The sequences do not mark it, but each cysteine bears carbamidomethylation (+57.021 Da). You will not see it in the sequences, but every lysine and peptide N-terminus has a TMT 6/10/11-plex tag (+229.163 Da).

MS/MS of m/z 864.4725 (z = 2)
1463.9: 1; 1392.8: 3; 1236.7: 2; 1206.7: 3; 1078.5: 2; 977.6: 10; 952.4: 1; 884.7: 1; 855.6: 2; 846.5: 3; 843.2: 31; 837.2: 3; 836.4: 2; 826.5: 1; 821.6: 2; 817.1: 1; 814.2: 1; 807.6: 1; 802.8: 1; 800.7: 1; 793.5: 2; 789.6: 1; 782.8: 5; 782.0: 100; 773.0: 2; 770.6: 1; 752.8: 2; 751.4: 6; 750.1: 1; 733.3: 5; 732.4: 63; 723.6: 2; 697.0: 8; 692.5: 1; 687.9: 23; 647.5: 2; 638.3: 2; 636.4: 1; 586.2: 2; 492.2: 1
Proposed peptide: YVSLEGVTQSVAVF (prob. 90%)
Mods: only the fixed ones; Calculated monoisotopic mass: 1726.9344 Da; Mass error: -2.3 ppm; Explained intensity: 10%; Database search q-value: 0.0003; Protein: Liver carboxylesterase 1F (Ces1f, Q64573); Position in protein: 37-50; Taxon: Rattus norvegicus; Termini: one end was not made by the enzyme; Order not fixed by the main ion series: Y1-L4, G6-V7, T8-Q9, S10-V11, V13-F14
Peak labels:
1463.9: 1 = b12; 1392.8: 3 = b11; 1236.7: 2 = n/a; 1206.7: 3 = b9; 1078.5: 2 = n/a; 977.6: 10 = b7; 952.4: 1 = n/a; 884.7: 1 = n/a; 855.6: 2 = p-H2O^2+; 846.5: 3 = n/a; 843.2: 31 = n/a; 837.2: 3 = n/a; 836.4: 2 = n/a; 826.5: 1 = n/a; 821.6: 2 = b5; 817.1: 1 = n/a; 814.2: 1 = n/a; 807.6: 1 = n/a; 802.8: 1 = n/a; 800.7: 1 = n/a; 793.5: 2 = n/a; 789.6: 1 = n/a; 782.8: 5 = n/a; 782.0: 100 = n/a; 773.0: 2 = n/a; 770.6: 1 = n/a; 752.8: 2 = n/a; 751.4: 6 = y7; 750.1: 1 = n/a; 733.3: 5 = n/a; 732.4: 63 = n/a; 723.6: 2 = n/a; 697.0: 8 = n/a; 692.5: 1 = b4; 687.9: 23 = n/a; 647.5: 2 = n/a; 638.3: 2 = n/a; 636.4: 1 = n/a; 586.2: 2 = n/a; 492.2: 1 = n/a

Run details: The sample was taken from Rattus norvegicus. Experimental condition: strain: Han Wistar (RjHan:WI); time: 12 weeks on diet; diet: CDAA and CSAA animals mixed in one TMT plex. The proteins were cleaved with trypsin. Instrument: Orbitrap Fusion Lumos (fragmentation by CID). Fragment masses are of low resolution, good to about 0.5 m/z.